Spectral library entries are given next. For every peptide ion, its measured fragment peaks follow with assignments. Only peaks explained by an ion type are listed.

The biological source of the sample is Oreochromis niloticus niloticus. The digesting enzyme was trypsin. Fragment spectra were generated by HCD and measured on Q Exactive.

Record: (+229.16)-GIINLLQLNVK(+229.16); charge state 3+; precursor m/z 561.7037
101.070 / 20% (imm. Q)
214.155 / 4% (int(LQ-CO))
228.134 / 7% (int(IN))
230.170 / 39% (cleaved tag)
242.149 / 9% (int(LQ))
287.191 / 6% (b1)
372.280 / 8% (a2)
376.275 / 63% (y1)
400.275 / 26% (b2)
475.344 / 25% (y2)
513.360 / 20% (b3)
572.361 / 8% (y3-NH3)
589.387 / 40% (y3)
599.408 / 6% (a4)
627.402 / 100% (b4)
685.449 / 3% (y4-NH3)
702.471 / 22% (y4)
712.492 / 15% (a5)
740.487 / 55% (b5)
813.502 / 7% (y5-NH3)
830.528 / 11% (y5)
853.571 / 16% (b6)
981.632 / 7% (b7)
Probability: 99%

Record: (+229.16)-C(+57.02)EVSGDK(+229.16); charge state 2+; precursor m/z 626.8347
230.171 / 100% (cleaved tag)
362.207 / 14% (a1)
376.276 / 66% (y1)
390.202 / 22% (b1)
491.249 / 12% (a2)
491.304 / 4% (y2)
519.245 / 34% (b2)
548.326 / 12% (y3)
590.321 / 8% (a3)
617.826 / 5% (parent-H2O(2+))
618.313 / 18% (b3)
635.358 / 23% (y4)
705.346 / 10% (b4)
734.427 / 15% (y5)
762.366 / 2% (b5)
845.457 / 4% (y6-H2O)
863.469 / 10% (y6)
877.394 / 31% (b6)
Probability: 99%

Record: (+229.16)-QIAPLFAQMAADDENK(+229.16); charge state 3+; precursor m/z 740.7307
101.071 / 13% (imm. Q)
104.053 / 7% (imm. M)
115.087 / 2% (int(AA-CO))
120.081 / 100% (imm. F)
143.081 / 2% (int(AA))
175.090 / 2% (int(MA-CO))
183.149 / 4% (int(PL-CO))
191.118 / 5% (int(FA-CO))
200.103 / 11% (int(AQ))
203.085 / 3% (int(MA))
211.144 / 4% (int(PL))
219.112 / 8% (int(FA))
230.170 / 36% (cleaved tag)
260.106 / 2% (int(QM))
331.143 / 3% (int(AQM))
347.171 / 5% (int(FAQ))
358.211 / 3% (int(PLF))
358.229 / 10% (b1)
376.275 / 19% (y1)
429.249 / 2% (int(APLF))
443.318 / 3% (a2)
471.312 / 15% (b2)
473.292 / 2% (y2-NH3)
490.318 / 15% (y2)
542.350 / 43% (b3)
557.307 / 2% (int(PLFAQ))
601.350 / 4% (y3-H2O)
619.361 / 12% (y3)
639.402 / 3% (b4)
724.491 / 5% (a5)
734.388 / 13% (y4)
752.487 / 59% (b5)
849.414 / 17% (y5)
871.559 / 3% (a6)
899.555 / 17% (b6)
920.451 / 18% (y6)
970.591 / 11% (b7)
991.488 / 14% (y7)
1098.650 / 5% (b8)
1122.529 / 5% (y8)
Probability: 99%

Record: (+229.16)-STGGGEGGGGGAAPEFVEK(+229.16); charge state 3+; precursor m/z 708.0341
102.055 / 9% (imm. E)
115.051 / 10% (int(GG))
120.081 / 15% (imm. F)
141.103 / 7% (int(AP-CO))
169.098 / 7% (int(AP))
172.072 / 17% (int(GGG))
199.108 / 36% (int(PE-CO))
227.103 / 75% (int(PE))
229.094 / 10% (int(GGGG))
230.171 / 49% (cleaved tag)
298.141 / 6% (int(APE))
317.203 / 5% (b1)
374.172 / 26% (int(PEF))
376.277 / 53% (y1)
418.251 / 8% (b2)
475.272 / 8% (b3)
487.308 / 7% (y2-H2O)
489.280 / 24% (y6(2+))
505.319 / 78% (y2)
532.295 / 17% (b4)
589.316 / 15% (b5)
604.388 / 45% (y3)
690.365 / 6% (a6)
718.360 / 30% (b6)
751.458 / 52% (y4)
775.381 / 13% (b7)
814.390 / 7% (b8-H2O)
832.403 / 15% (b8)
871.410 / 5% (b9-H2O)
880.498 / 17% (y5)
889.422 / 10% (b9)
946.445 / 9% (b10)
977.552 / 100% (y6)
1003.465 / 34% (b11)
1046.505 / 17% (a12)
1048.594 / 9% (y7)
1074.500 / 34% (b12)
1117.542 / 10% (a13)
1145.540 / 30% (b13)
Probability: 99%